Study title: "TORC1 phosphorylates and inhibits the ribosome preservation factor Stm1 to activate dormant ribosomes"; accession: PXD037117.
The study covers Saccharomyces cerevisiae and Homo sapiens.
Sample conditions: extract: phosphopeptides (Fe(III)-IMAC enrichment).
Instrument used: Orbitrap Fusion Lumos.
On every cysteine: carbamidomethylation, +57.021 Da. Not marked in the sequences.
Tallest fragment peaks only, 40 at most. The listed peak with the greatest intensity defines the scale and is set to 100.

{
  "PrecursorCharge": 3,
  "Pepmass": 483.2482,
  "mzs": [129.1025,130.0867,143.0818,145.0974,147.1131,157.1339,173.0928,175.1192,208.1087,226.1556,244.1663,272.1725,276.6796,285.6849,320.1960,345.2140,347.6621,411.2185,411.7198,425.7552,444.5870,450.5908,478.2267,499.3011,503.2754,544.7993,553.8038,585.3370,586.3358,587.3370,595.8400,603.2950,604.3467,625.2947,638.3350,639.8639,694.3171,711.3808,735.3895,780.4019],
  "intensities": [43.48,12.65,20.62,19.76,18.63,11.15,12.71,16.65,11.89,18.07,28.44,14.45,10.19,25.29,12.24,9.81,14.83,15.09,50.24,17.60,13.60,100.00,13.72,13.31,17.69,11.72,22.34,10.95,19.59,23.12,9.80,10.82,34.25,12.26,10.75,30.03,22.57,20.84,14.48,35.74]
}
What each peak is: 147.11 (y1); 244.17 (y2); 345.21 (y3); 285.68 (y5++); 143.08 (b2); 499.30 (b5); 711.38 (b7); 129.10 (y1-H2O); 130.09 (y1-NH3); 226.16 (y2-H2O); 276.68 (y5-H2O++); 320.20 (y6-H3PO4++); 604.35 (y11-H3PO4++); 639.86 (y12-H3PO4++); 780.40 (b8-H3PO4); 503.28 (b10-H3PO4++); 553.80 (b11-H3PO4++); 450.59 (p-H3PO4+++)
Match: AALRSPDS(ph)PKTPK, high, 98%
Modifications: phosphorylation on S8
Elemental formula: C59H103N18O22P
Calculated monoisotopic mass: 1446.7232 Da
Error: -0.3 ppm
Bonds covered: 7 of 12
Neutral mass: 1446.723 Da
Residues the ladder does not order: L3-S5, P6-D7, P9-K10